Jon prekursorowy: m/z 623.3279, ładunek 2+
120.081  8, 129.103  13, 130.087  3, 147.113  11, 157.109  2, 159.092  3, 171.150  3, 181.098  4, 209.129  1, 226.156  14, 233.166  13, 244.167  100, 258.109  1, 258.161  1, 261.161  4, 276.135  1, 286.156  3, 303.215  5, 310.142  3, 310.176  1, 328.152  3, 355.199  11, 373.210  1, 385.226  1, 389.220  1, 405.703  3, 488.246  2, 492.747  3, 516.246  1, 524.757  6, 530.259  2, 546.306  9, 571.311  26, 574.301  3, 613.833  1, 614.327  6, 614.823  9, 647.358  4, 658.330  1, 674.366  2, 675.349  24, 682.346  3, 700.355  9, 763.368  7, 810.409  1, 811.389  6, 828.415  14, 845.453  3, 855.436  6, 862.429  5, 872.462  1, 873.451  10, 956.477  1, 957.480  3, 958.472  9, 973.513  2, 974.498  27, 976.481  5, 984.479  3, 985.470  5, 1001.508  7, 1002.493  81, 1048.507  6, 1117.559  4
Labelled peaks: [(147.11, "y1"), (244.17, "y2"), (373.21, "y3"), (571.31, "y5"), (286.16, "y5++"), (700.36, "y6"), (546.31, "b4"), (675.35, "b5"), (873.45, "b7"), (1002.49, "b8"), (129.10, "y1-H2O"), (130.09, "y1-NH3"), (226.16, "y2-H2O"), (355.20, "y3-H2O"), (682.35, "y6-H2O"), (811.39, "y7-H2O"), (855.44, "b7-H2O"), (984.48, "b8-H2O"), (985.47, "b8-NH3"), (492.75, "b8-H2O++"), (647.36, "a5"), (845.45, "a7"), (974.50, "a8"), (614.33, "parent-H2O++"), (614.82, "parent-NH3++"), (233.17, "internal IF-CO"), (261.16, "internal IF"), (310.14, "internal EPT-H2O"), (328.15, "internal EPT"), (120.08, "Imm-F")]
Peptide call: RIFQ[Deamidated]EPTEPK
Est. probability: 0.99
Theoretical neutral mass: 1244.6401 Da; Error: +0.9 ppm; Cleavages seen: 5 of 9; Protein match: Ribonucleoside-diphosphate reductase subunit M2 (RRM2, P31350); Protein's organism: Homo sapiens; Precursor neutral mass: 1244.641 Da; Residues whose order the peaks leave open: R1-Q4, P6-T7

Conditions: Species sampled: Homo sapiens. Cleaved with trypsin. How were the ions fragmented? By HCD.